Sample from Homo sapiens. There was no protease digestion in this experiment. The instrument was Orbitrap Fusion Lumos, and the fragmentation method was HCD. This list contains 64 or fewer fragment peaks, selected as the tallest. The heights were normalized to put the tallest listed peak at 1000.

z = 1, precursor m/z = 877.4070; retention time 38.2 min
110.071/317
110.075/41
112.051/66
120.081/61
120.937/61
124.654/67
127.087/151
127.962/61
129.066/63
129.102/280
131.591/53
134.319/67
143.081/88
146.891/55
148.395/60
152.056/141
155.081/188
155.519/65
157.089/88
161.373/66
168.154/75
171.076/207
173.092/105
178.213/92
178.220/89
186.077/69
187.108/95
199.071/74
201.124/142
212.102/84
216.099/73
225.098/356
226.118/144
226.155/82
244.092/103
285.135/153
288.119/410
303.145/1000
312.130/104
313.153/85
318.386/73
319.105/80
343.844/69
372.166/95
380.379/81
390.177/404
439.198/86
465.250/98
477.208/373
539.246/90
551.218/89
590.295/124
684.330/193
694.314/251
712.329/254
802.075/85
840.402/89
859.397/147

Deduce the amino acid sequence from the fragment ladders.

With m/z 877.4070 and charge 1+, the precursor has a neutral mass of 876.400 Da.

Series: y; read from: C-terminus; start: water plus a proton (19.018):
y2 303.145: +284.127 = a gap, perhaps F + H
y3 390.177: +87.032 = S
y4 477.208: +87.031 = S
y5 590.295: +113.087 = L/I
Whole peptide (MH+) minus the last y ion: 287.11 = a gap, perhaps T + W

For the b series, read from the N-terminus and start from a proton (1.007):
b2 173.092: +172.085 = a gap, perhaps A + T
b3 288.119: +115.027 = D
b(n) 712.329: +424.210 = an unassigned stretch
Subtract the last b ion from the whole peptide (MH+, less water): 147.07 = F

Joining the ladders at b 712.329 and y 303.145: 137.06 = H

Sequence with mass gaps: (172.085 Da)DLSSHF. Read L as L or I.

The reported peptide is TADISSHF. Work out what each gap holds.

172.085: TA, 172.085 by calculation
Whole peptide: calculated 876.398 Da, measured 876.400.

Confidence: almost certain, 99%
Interpreted peaks:
m/z 110.071: imm. H
m/z 120.081: imm. F
m/z 173.092: b2
m/z 201.124: int(IS)
m/z 225.098: int(SH)
m/z 285.135: y2-H2O
m/z 288.119: b3
m/z 303.145: y2
m/z 312.130: int(SSH)
m/z 372.166: y3-H2O
m/z 390.177: y3
m/z 477.208: y4
m/z 590.295: y5
m/z 684.330: a7
m/z 694.314: b7-H2O
m/z 712.329: b7
m/z 859.397: prec-H2O